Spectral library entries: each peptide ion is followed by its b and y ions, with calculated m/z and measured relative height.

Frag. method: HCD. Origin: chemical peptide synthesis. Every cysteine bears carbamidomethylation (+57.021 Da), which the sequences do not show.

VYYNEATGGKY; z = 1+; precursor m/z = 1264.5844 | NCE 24
<peaks>
#1 [263.1390]=60 = b2
#2 [310.1761]=40 = y2
#3 [367.1976]=50 = y3
#4 [424.2191]=270 = y4
#5 [426.2024]=40 = b3
#6 [525.2667]=999 = y5
#7 [540.2453]=60 = b4
#8 [596.3038]=799 = y6
#9 [669.2878]=260 = b5
#10 [725.3464]=350 = y7
#11 [740.3250]=310 = b6
#12 [839.3893]=400 = y8
#13 [841.3727]=240 = b7
#14 [898.3941]=250 = b8
#15 [955.4156]=370 = b9
#16 [1002.4527]=509 = y9
#17 [1083.5105]=999 = b10
#18 [1165.5160]=100 = y10
</peaks>

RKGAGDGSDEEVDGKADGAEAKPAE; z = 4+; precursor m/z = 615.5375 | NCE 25
<peaks>
#1 [293.1588]=999 = b6++
#2 [316.1503]=749 = y3
#3 [422.6990]=500 = b9++
#4 [487.2203]=500 = b10++
#5 [551.7416]=749 = b11++
#6 [563.2554]=250 = b17+++
#7 [572.2856]=749 = y12++
#8 [601.2758]=500 = b12++
#9 [629.7991]=749 = y13++
#10 [658.7893]=500 = b13++
#11 [679.3333]=999 = y14++
#12 [743.8546]=500 = y15++
#13 [808.3759]=250 = y16++
#14 [937.9161]=500 = y19++
</peaks>

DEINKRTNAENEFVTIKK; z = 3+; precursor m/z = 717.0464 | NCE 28
<peaks>
#1 [147.1128]=799 = y1
#2 [245.0768]=999 = b2
#3 [275.2078]=799 = y2
#4 [489.3395]=400 = y4
#5 [586.2888]=400 = b10++
#6 [643.3102]=200 = b11++
#7 [707.8315]=799 = b12++
#8 [735.4763]=400 = y6
#9 [775.4203]=200 = y13++
#10 [781.3657]=400 = b13++
#11 [830.8999]=400 = b14++
#12 [839.4678]=200 = y14++
#13 [881.4238]=599 = b15++
#14 [896.4892]=999 = y15++
#15 [937.9658]=200 = b16++
#16 [953.0312]=400 = y16++
#17 [978.5618]=200 = y8
#18 [1002.0132]=200 = b17++
</peaks>

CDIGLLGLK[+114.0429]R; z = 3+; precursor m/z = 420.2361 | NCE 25
<peaks>
#1 [175.1190]=60 = y1
#2 [265.6741]=130 = y3++
#3 [276.0649]=110 = b2
#4 [294.1848]=150 = y4++
#5 [350.7269]=160 = y5++
#6 [389.1489]=60 = b3
#7 [407.2689]=30 = y6++
#8 [417.2568]=230 = y2
#9 [435.7796]=30 = y7++
#10 [446.1704]=290 = b4
#11 [492.3217]=30 = y8++
#12 [530.3409]=260 = y3
#13 [559.2545]=430 = b5
#14 [587.3624]=999 = y4
#15 [672.3385]=20 = b6
#16 [700.4464]=120 = y5
#17 [729.3600]=50 = b7
#18 [813.5305]=10 = y6
#19 [870.5519]=20 = y7
</peaks>

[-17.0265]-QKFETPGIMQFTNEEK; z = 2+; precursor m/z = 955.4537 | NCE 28
<peaks>
#1 [147.1128]=60 = y1
#2 [240.1343]=160 = b2
#3 [276.1554]=70 = y2
#4 [387.2027]=150 = b3
#5 [405.1980]=30 = y3
#6 [516.2453]=200 = b4
#7 [519.2409]=70 = y4
#8 [572.2788]=20 = b10++
#9 [617.2930]=340 = b5
#10 [620.2886]=110 = y5
#11 [647.3108]=90 = y11++
#12 [696.3369]=30 = b12++
#13 [697.8347]=40 = y12++
#14 [714.3457]=20 = b6
#15 [753.3583]=10 = b13++
#16 [767.3570]=110 = y6
#17 [771.3672]=10 = b7
#18 [817.8796]=10 = b14++
#19 [884.4512]=90 = b8
#20 [895.4156]=100 = y7
#21 [1015.4918]=40 = b9
#22 [1026.4561]=270 = y8
#23 [1139.5402]=40 = y9
#24 [1143.5503]=40 = b10
#25 [1196.5616]=100 = y10
#26 [1290.6188]=20 = b11
#27 [1293.6144]=999 = y11
#28 [1391.6664]=10 = b12
#29 [1394.6620]=130 = y12
#30 [1505.7094]=20 = b13
#31 [1523.7046]=40 = y13
#32 [1634.7520]=20 = b14
#33 [1670.7731]=30 = y14
#34 [1763.7946]=20 = b15
</peaks>

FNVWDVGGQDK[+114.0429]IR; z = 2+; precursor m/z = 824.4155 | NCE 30
<peaks>
#1 [175.1190]=90 = y1
#2 [262.1186]=929 = b2
#3 [288.2030]=40 = y2
#4 [361.1870]=350 = b3
#5 [444.2383]=20 = y7++
#6 [493.7725]=20 = y8++
#7 [530.3409]=80 = y3
#8 [547.2664]=70 = b4
#9 [644.3256]=80 = y10++
#10 [645.3679]=70 = y4
#11 [662.2933]=100 = b5
#12 [693.8599]=50 = y11++
#13 [761.3617]=40 = b6
#14 [773.4265]=50 = y5
#15 [830.4479]=200 = y6
#16 [887.4694]=999 = y7
#17 [986.5378]=450 = y8
#18 [1101.5647]=689 = y9
#19 [1287.6440]=509 = y10
#20 [1386.7124]=90 = y11
</peaks>

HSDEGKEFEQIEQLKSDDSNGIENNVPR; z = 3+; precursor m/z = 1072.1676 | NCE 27
<peaks>
#1 [225.0982]=333 = b2
#2 [272.1717]=666 = y2
#3 [898.4741]=333 = y8
#4 [899.9340]=666 = b15++
#5 [1000.9634]=333 = b17++
#6 [1058.4769]=999 = b18++
#7 [1099.5491]=333 = y10
#8 [1416.6350]=666 = y13
</peaks>